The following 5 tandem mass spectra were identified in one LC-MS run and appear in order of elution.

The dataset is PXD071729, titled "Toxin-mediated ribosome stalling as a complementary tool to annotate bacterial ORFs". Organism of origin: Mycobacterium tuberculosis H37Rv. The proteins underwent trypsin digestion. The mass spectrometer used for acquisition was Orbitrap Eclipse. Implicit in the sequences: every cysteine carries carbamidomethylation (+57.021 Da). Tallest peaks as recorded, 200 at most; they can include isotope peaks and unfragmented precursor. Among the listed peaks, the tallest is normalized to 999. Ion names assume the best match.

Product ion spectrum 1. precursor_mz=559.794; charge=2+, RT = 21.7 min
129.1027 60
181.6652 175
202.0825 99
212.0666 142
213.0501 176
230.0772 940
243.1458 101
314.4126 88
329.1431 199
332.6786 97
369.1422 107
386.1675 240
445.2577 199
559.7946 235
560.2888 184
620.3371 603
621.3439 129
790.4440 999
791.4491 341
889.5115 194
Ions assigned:
- 620.3371: y6
- 790.4440: y8 +GI
- 889.5115: y9 +V
- 445.2577: y9++
- 230.0772: b2 +DN
- 329.1431: b3 +V
- 386.1675: b4 +G
- 129.1027: y1-H2O
- 212.0666: b2-H2O
- 213.0501: b2-NH3
- 369.1422: b4-NH3
- 202.0825: a2
- 559.7946: parent++
- 243.1458: int NK
- 621.3439: y6 isotope
- 791.4491: y8 isotope
Call: DNVGIGSSNKK (prob. 0.90)
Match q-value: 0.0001
Protein match: Iron-sulfur cluster assembly SufBD family protein Rv1461 (Rv1461, P9WFP7)

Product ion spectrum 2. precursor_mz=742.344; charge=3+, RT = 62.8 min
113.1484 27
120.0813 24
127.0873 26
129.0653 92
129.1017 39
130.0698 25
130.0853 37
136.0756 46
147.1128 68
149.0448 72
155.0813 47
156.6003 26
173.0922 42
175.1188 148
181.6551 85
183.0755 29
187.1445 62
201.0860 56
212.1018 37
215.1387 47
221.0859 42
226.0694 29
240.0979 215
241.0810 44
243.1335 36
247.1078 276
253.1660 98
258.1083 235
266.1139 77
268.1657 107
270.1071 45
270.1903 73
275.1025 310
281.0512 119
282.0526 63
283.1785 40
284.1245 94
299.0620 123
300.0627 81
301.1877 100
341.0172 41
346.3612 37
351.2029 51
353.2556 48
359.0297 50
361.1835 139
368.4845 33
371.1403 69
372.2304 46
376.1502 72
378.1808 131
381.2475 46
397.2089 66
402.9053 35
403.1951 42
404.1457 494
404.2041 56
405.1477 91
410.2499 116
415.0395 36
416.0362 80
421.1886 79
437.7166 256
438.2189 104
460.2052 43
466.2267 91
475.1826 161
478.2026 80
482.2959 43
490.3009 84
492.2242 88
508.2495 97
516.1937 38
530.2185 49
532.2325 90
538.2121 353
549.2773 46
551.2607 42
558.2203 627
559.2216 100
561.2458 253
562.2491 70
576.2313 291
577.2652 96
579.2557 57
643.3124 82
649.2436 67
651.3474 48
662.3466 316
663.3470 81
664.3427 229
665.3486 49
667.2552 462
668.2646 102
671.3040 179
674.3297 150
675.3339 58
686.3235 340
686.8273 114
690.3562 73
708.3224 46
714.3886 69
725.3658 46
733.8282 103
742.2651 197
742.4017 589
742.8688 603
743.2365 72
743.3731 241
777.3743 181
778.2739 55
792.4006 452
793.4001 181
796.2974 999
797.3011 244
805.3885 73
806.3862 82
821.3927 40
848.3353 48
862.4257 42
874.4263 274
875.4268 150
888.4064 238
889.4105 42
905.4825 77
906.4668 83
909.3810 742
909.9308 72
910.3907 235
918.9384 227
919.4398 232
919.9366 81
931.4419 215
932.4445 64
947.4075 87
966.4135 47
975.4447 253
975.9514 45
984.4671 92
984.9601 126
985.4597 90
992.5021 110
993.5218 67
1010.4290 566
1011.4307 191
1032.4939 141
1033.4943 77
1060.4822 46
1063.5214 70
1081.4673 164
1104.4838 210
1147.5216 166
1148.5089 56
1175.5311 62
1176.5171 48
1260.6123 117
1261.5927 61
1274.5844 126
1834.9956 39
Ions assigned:
- 175.1188: y1 +R
- 490.3009: y4 +TTL
- 662.3466: y6 +GD
- 777.3743: y7 +D
- 874.4263: y8 +P
- 437.7166: y8++
- 931.4419: y9 +G
- 466.2267: y9++
- 1032.4939: y10 +T
- 1147.5216: y11 +D
- 1260.6123: y12 +I
- 806.3862: y15++ +DHV
- 918.9384: y17++ +PQ
- 984.4671: y18++ +M
- 258.1083: b2 +EQ
- 270.1903: y2-H2O
- 909.9308: y17-H2O++
- 240.0979: b2-H2O
- 241.0810: b2-NH3
- 371.1403: b3-H2O
- 848.3353: b7-H2O
- 947.4075: b8-H2O
- 1060.4822: b9-H2O
- 270.1071: int GPD
- 478.2026: int PQDH
- 690.3562: int PQDHVI
- 438.2189: y8++ isotope
- 663.3470: y6 isotope
- 875.4268: y8 isotope
- 919.4398: y17++ isotope
- 919.9366: y17++ 2nd isotope
- 932.4445: y9 isotope
- 984.9601: y18++ isotope
- 985.4597: y18++ 2nd isotope
- 1033.4943: y10 isotope
Call: EQMPQDHVIDTGPDGDTTLR (prob. 0.99)
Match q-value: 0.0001
Protein match: Peptide synthetase MbtE (Peptide synthase) (mbtE, I6Y0L1)

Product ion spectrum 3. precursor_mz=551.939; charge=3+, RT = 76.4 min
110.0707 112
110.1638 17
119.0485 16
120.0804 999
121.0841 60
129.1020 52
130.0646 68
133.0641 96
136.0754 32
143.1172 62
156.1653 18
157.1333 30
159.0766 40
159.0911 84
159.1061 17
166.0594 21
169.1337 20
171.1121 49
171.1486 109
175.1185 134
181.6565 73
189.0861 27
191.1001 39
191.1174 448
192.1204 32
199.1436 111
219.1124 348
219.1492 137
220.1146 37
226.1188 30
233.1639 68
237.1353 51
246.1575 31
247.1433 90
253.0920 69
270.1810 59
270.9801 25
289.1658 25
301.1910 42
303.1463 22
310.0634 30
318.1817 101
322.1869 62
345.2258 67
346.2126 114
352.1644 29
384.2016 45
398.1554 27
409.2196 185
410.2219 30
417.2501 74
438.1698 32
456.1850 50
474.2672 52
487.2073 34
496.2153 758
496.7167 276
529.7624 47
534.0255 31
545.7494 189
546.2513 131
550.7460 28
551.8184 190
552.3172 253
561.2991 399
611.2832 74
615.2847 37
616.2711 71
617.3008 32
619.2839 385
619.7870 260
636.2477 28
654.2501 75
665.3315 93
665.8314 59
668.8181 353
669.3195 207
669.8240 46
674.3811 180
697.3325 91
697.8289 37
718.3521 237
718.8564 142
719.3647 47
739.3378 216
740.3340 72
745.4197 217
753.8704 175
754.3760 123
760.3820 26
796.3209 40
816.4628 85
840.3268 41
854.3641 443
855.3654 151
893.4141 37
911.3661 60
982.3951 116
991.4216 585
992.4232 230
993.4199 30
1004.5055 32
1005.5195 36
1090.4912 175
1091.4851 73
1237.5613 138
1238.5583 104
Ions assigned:
- 175.1185: y1 +R
- 246.1575: y2 +A
- 409.2196: y3 +Y
- 611.2832: y5 +SD
- 739.3378: y6 +Q
- 854.3641: y7 +D
- 991.4216: y8 +H
- 496.2153: y8++
- 1090.4912: y9 +V
- 545.7494: y9++
- 1237.5613: y10 +F
- 619.2839: y10++
- 668.8181: y11++ +V
- 718.3521: y12++ +V
- 753.8704: y13++ +A
- 219.1124: b2 +FA
- 318.1817: b3 +V
- 417.2501: b4 +V
- 487.2073: y8-H2O++
- 191.1174: a2
- 143.1172: int AV-CO
- 171.1121: int AV
- 171.1486: int VV-CO
- 199.1436: int VV
- 219.1492: int VF-CO
- 237.1353: int VH
- 247.1433: int VF
- 253.0920: int HD
- 270.1810: int AVV
- 346.2126: int VVF
- 352.1644: int VHD
- 384.2016: int FVH
- 110.0707: imm(H)
- 120.0804: imm(F)
- 136.0754: imm(Y)
- 121.0841: imm(F) isotope
- 192.1204: a2 isotope
- 220.1146: b2 isotope
- 410.2219: y3 isotope
- 496.7167: y8++ isotope
- 546.2513: y9++ isotope
- 619.7870: y10++ isotope
- 669.3195: y11++ isotope
- 669.8240: y11++ 2nd isotope
- 718.8564: y12++ isotope
- 719.3647: y12++ 2nd isotope
- 754.3760: y13++ isotope
- 855.3654: y7 isotope
- 992.4232: y8 isotope
- 993.4199: y8 2nd isotope
- 1091.4851: y9 isotope
- 1238.5583: y10 isotope
Call: FAVVFVHDQSDYAR (prob. 0.99)
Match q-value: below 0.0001
Protein match: Sensor-like histidine kinase SenX3 (senX3, P9WGK5)
Further peaks fit a co-eluting peptide: GQHDSEWAAISEVAR/3 at m/z 552.60, with y3 345.2258, b4 438.1698, y4 474.2672, y5 561.2991, b6 654.2501, y6 674.3811, y7 745.4197, y8 816.4628, b7 840.3268, b8 911.3661, b9 982.3951

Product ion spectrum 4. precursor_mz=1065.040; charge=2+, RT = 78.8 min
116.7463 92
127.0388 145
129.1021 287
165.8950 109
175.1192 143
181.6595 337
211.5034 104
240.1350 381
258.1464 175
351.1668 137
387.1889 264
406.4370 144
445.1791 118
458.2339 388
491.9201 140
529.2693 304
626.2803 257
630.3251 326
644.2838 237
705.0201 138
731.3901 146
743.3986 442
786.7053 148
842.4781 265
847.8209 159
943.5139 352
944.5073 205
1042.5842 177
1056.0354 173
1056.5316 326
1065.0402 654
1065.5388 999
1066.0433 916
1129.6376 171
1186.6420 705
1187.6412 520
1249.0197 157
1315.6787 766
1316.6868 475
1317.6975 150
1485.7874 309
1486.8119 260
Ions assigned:
- 175.1192: y1 +R
- 458.2339: y4 +GPE
- 630.3251: y6 +TA
- 743.3986: y7 +L
- 842.4781: y8 +V
- 943.5139: y9 +T
- 1042.5842: y10 +V
- 1129.6376: y11 +S
- 1186.6420: y12 +G
- 1315.6787: y13 +E
- 1485.7874: y15 +GI
- 258.1464: b2 +EK
- 387.1889: b3 +E
- 529.2693: b5 +AA
- 644.2838: b6 +D
- 240.1350: b2-H2O
- 626.2803: b6-H2O
- 1056.0354: parent-H2O++
- 1056.5316: parent-NH3++
- 1065.0402: parent++
- 1065.5388: parent++ isotope
- 1066.0433: parent++ 2nd isotope
- 1187.6412: y12 isotope
- 1316.6868: y13 isotope
- 1317.6975: y13 2nd isotope
Call: EKEAADGIEGSVTVLTAGPER (prob. 0.99)
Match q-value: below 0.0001
Protein match: Electron transfer flavoprotein subunit beta (etfB, P9WNG7)

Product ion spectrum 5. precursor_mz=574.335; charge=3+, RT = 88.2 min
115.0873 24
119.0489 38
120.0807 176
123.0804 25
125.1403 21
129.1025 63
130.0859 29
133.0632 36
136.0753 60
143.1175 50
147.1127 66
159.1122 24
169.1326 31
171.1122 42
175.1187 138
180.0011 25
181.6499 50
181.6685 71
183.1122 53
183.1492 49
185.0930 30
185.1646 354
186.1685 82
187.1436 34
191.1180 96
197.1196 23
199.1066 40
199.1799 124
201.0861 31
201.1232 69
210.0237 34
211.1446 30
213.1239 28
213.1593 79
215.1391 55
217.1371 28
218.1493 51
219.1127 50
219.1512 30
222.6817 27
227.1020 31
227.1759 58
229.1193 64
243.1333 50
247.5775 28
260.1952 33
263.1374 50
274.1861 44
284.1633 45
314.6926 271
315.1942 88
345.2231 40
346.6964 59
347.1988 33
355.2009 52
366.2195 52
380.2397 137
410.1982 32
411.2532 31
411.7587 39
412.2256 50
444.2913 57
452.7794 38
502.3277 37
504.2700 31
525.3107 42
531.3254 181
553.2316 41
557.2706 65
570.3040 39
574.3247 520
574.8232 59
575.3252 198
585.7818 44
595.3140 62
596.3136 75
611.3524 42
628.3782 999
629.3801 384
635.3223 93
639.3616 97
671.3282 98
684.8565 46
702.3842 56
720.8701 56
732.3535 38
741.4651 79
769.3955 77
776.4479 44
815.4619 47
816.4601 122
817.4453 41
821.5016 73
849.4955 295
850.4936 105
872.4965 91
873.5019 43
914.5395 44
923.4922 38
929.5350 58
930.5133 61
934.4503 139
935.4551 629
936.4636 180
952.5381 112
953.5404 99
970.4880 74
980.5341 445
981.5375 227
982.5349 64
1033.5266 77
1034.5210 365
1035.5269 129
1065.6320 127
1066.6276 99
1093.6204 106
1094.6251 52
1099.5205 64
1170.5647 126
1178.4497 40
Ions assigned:
- 175.1187: y1 +R
- 274.1861: y2 +V
- 345.2231: y3 +A
- 444.2913: y4 +V
- 531.3254: y5 +S
- 628.3782: y6 +P
- 314.6926: y6++
- 741.4651: y7 +L
- 872.4965: y8 +M
- 171.1122: b2 +AV
- 639.3616: b6
- 849.4955: b8 +PL
- 980.5341: b9 +M
- 1093.6204: b10 +L
- 611.3524: y6-NH3
- 816.4601: y15-H2O++
- 143.1175: a2
- 821.5016: a8
- 952.5381: a9
- 315.1942: y6++ isotope
- 629.3801: y6 isotope
- 850.4936: b8 isotope
- 873.5019: y8 isotope
- 953.5404: a9 isotope
- 981.5375: b9 isotope
- 982.5349: b9 2nd isotope
- 1094.6251: b10 isotope
Call: AVNRPTPLMLPSVAVR (prob. 0.99)
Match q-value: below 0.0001
Protein match: Epimerase family protein Rv2216 (Rv2216, P9WGP7)